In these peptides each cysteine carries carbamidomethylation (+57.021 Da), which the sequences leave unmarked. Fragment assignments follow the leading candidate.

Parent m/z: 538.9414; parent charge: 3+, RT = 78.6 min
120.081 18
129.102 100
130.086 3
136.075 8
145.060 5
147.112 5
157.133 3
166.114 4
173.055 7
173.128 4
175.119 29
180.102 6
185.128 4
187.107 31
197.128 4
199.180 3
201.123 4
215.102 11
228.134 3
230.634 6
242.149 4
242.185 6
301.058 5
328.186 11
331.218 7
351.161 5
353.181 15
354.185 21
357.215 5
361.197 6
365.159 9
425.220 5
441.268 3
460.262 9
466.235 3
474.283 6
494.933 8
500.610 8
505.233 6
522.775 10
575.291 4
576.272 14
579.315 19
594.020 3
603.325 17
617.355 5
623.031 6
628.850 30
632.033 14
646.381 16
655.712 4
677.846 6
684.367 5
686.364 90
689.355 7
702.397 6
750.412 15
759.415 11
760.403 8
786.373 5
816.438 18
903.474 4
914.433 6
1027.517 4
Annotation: {"y1": 175.119, "b2": 228.134, "y4": 505.233, "y5": 576.272, "y6": 689.355}
Interpretation: VQDLEAAQALAQSDR
Confidence: probable
Not ruled out: nothing close
Monoisotopic mass: 1613.8009 Da
Precursor mass error: +0.9 ppm
Protein: Unconventional myosin-Vb (Myo5b, P21271)
Species: Mus musculus
Measured neutral mass: 1613.802 Da
Order not shown by the fragments: V1-Q2, D3-A9, Q12-D14

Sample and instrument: Biological source: Mus musculus. Sample conditions: strain: Pkd1 flox/flox; Pax8rtTA; TetOCre; material: primary kidney cell culture; extract: anti-Anks3 immunoprecipitate, 75 kDa gel band. Digestion of the proteins employed trypsin. Instrument used: Q Exactive Plus.